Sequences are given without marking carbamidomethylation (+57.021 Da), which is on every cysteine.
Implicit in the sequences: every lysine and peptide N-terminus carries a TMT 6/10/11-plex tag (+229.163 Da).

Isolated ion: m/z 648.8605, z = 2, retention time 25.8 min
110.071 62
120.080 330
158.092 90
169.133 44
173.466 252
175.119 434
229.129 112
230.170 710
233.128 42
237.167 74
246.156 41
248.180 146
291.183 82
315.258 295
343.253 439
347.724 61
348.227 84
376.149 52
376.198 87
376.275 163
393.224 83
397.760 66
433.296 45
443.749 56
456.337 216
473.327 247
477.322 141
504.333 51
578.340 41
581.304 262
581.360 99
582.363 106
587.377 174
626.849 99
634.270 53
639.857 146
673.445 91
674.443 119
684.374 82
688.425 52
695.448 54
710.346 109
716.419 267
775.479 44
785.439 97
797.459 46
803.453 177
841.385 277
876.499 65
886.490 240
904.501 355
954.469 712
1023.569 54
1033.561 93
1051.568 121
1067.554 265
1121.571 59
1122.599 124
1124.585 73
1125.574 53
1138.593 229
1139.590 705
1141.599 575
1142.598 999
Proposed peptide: ILMESTFAR
Assignment confidence: almost certain
Error: -3.5 ppm
Share of listed intensity explained: 53%
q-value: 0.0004
Species: Chaetomium thermophilum
Stretches of unproven order: none
Identified fragments:
ion	m/z
immonium F	120.080
y1-NH3+	158.092
y1+	175.119
y2-NH3+	229.129
whole tag	230.170
y2+	246.156
a1+	315.258
b1+	343.253
y3-NH3+	376.198
y3+	393.224
b2+	456.337
y5+	581.304
b3+	587.377
parent-H2O++	639.857
a4+	688.425
y6+	710.346
b4+	716.419
b5-H2O+	785.439
b5+	803.453
y7+	841.385
a6+	876.499
b6-H2O+	886.490
b6+	904.501
y8+	954.469
a7+	1023.569
b7-H2O+	1033.561
b7+	1051.568
b8+	1122.599

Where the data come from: Species sampled: Thermochaetoides thermophila. The sample: strain: CGMCC 3.17990; material: mycelium; medium: CCM medium; time: 3 days growth; temperature: 30, 50 and 55 °C mixed in one TMT set; fraction: 2. The peptides result from digestion with trypsin. Instrument: Q Exactive Plus; fragmentation: HCD.